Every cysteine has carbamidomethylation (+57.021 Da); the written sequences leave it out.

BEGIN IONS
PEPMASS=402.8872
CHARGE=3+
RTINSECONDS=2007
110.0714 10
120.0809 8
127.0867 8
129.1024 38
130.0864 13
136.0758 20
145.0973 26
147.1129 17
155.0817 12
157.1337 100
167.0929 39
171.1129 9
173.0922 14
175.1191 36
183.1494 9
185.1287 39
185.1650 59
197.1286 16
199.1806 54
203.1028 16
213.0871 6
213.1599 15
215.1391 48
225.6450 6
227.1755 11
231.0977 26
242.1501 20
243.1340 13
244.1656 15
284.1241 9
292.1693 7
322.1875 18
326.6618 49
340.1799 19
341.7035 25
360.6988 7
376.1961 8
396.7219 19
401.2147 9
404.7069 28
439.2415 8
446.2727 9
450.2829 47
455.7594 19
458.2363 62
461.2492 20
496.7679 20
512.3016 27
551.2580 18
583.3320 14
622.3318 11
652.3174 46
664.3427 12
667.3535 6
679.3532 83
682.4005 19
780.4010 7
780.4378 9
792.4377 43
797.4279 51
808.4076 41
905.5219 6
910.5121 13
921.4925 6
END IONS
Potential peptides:
  ATEILGGDFRK [almost certain]
PTMs: none
Elemental formula: C53H87N15O17
Precursor error: -0.6 ppm
Share of listed intensity explained: 25%
Bond coverage: 7 of 10
From protein: Fumarate hydratase class II (fumC, A0AA86ALL2)
Location: 113-123
Residues the ladder does not order: A1-T2, G7-D8, F9-R10
Fragment annotation: {"120.0809": "immonium F", "129.1024": "y1-18", "130.0864": "y1-17", "145.0973": "a2", "147.1129": "y1", "155.0817": "b2-18", "173.0922": "b2", "225.6450": "y3(2+)", "284.1241": "b3-18", "340.1799": "y6(2+)", "396.7219": "y7(2+)", "450.2829": "y3", "622.3318": "y5", "679.3532": "y6", "792.4377": "y7", "905.5219": "y8"}

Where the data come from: Organisms in this study: Sulfurospirillum multivorans and Sulfurospirillum cavolei NBRC 109482. The sample: material: cells; extract: crude extract, short SDS gel cleanup. Digestion protease: trypsin. Instrument and fragmentation method: Orbitrap Fusion, HCD.